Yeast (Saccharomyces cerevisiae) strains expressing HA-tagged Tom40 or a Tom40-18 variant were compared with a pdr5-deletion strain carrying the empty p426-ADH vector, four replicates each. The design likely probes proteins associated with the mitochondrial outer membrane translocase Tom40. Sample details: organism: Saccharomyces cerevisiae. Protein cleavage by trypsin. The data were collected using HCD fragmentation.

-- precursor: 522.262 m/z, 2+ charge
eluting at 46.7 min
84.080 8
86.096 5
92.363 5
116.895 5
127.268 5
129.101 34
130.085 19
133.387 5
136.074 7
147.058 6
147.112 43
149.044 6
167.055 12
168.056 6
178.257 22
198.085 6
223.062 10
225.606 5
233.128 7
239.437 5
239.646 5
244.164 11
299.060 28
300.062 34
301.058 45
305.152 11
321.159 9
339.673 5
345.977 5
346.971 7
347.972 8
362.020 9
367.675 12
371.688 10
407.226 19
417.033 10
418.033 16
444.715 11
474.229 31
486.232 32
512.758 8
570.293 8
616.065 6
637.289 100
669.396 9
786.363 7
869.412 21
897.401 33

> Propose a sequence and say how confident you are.
TRSEYPYK 0.98

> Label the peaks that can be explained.
b5 637.289; y1 147.112; y1-H2O 129.101; b7 897.401; b4 474.229; a7 869.412; y1-NH3 130.085; y3 407.226; b6++ 367.675; Imm-K-NH3 84.080; y4 570.293; Imm-Y 136.074; y6 786.363